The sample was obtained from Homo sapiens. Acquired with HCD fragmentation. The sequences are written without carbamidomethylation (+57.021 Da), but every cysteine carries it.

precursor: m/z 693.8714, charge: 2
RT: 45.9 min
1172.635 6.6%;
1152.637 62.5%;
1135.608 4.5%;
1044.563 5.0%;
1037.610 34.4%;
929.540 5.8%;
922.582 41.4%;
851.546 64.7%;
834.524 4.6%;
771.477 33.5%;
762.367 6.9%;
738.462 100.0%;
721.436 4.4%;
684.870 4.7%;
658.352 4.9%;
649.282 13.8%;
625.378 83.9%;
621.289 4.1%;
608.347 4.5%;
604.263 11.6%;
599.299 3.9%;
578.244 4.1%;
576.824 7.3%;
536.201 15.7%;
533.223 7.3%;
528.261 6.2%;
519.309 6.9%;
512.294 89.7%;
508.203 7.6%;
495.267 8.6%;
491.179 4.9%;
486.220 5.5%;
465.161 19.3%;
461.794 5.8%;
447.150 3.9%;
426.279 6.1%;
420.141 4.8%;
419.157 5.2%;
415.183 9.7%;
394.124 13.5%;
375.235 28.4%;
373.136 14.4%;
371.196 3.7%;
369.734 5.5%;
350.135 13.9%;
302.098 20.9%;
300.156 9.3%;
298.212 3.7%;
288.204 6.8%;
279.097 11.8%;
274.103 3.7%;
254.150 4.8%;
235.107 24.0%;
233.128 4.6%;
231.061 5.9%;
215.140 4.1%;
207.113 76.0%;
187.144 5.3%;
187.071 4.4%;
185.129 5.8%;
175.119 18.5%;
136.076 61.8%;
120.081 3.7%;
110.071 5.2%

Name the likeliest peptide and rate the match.
AYDDALLIHSLR - 0.99

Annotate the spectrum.
110.071 [imm(H)], 136.076 [imm(Y)], 175.119 [y1], 185.129 [int AL], 187.071 [int DA], 207.113 [a2], 231.061 [int DD], 235.107 [b2], 279.097 [int YD], 288.204 [y2], 298.212 [int ALL], 300.156 [int DAL], 302.098 [int DDA], 350.135 [b3], 369.734 [y6^2], 375.235 [y3], 394.124 [int YDD], 415.183 [int DDAL], 426.279 [y7^2], 447.150 [b4-H2O], 461.794 [y8^2], 465.161 [b4], 495.267 [y4-NH3], 508.203 [a5], 512.294 [y4], 519.309 [y9^2], 536.201 [b5], 576.824 [y10^2], 608.347 [y5-NH3], 621.289 [a6], 625.378 [y5], 649.282 [b6], 658.352 [y11^2], 684.870 [parent-H2O^2], 721.436 [y6-NH3], 738.462 [y6], 762.367 [b7], 834.524 [y7-NH3], 851.546 [y7], 922.582 [y8], 1037.610 [y9], 1135.608 [y10-NH3], 1152.637 [y10]

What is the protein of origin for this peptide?
Interferon-inducible GTPase 5 (IRGC, Q6NXR0), residues 288 to 299.